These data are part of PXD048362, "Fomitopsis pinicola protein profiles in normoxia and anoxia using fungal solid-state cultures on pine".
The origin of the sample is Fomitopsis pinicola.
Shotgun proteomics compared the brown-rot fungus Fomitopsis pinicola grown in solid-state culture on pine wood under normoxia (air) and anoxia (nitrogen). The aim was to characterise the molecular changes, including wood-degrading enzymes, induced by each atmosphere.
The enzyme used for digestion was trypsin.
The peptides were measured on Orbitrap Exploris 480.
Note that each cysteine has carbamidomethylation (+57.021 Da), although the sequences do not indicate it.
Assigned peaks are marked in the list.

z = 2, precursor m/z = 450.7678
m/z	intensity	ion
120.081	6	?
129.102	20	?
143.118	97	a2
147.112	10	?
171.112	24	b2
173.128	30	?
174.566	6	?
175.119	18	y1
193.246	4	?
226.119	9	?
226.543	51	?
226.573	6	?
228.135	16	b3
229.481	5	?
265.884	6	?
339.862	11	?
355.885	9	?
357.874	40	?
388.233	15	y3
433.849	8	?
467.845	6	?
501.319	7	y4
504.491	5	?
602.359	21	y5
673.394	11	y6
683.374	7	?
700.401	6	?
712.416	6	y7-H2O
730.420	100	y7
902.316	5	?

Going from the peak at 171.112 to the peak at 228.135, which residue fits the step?
The distance between the peaks is 57.023, which fits the residue mass of glycine (G), 57.021.

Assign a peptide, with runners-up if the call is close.
AVGATIVNR
Probability correct: 0.99
Other contenders: none close

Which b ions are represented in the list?
b2 and b3.

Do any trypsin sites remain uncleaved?
Missed sites: 0.